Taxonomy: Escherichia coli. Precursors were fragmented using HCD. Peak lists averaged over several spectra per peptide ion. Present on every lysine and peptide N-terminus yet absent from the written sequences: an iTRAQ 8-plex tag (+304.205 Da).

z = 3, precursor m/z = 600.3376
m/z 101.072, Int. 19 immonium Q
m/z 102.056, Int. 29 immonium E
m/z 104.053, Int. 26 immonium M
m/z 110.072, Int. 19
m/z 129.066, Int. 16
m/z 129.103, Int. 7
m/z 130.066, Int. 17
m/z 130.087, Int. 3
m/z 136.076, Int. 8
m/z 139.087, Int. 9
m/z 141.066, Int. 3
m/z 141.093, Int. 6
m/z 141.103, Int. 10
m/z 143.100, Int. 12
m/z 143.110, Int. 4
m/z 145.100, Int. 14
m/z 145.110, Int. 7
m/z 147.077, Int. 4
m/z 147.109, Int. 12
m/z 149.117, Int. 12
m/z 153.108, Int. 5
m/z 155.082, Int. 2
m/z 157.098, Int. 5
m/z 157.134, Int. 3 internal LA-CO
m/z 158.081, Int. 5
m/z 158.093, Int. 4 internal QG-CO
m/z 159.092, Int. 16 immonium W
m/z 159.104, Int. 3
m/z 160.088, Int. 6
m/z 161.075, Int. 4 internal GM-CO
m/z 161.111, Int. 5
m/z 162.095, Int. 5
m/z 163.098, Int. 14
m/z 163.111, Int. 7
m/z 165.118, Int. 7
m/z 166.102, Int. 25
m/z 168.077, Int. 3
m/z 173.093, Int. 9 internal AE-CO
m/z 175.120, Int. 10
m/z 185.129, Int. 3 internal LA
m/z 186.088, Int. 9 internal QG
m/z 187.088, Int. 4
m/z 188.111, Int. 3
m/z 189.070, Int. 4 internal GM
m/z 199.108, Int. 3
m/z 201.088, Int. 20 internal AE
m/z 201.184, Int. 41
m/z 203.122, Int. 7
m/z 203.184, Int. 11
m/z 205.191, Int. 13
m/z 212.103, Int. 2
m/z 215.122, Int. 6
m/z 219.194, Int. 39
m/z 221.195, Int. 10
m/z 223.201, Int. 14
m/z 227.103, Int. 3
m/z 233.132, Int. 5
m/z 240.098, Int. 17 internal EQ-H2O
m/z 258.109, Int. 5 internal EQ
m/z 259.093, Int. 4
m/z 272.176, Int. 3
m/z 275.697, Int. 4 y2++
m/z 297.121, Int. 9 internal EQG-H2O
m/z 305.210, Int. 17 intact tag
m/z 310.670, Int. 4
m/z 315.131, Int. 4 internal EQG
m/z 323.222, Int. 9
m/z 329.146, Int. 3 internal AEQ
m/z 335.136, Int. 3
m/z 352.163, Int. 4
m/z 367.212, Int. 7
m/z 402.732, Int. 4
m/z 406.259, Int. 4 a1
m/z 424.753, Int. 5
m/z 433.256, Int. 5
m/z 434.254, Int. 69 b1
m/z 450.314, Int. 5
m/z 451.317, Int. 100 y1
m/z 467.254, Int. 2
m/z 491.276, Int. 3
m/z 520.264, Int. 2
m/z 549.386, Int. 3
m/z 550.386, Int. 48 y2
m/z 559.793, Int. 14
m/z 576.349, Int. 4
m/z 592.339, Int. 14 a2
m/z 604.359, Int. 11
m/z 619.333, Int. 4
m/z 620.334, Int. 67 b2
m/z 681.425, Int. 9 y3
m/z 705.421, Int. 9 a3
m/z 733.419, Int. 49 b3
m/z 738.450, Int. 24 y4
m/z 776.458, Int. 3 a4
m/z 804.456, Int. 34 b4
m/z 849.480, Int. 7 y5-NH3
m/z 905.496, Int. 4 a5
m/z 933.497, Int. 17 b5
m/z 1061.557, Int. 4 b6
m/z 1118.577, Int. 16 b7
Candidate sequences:
- EWLAEQGMVK (prob. 99%)
Calculated monoisotopic mass: 1797.9909 Da
Intensity explained: 56%
Source protein: Glucose-1-phosphatase (agp, P19926)
Protein positions: 88-97
Taxon: Escherichia coli
Residues whose order the peaks leave open: none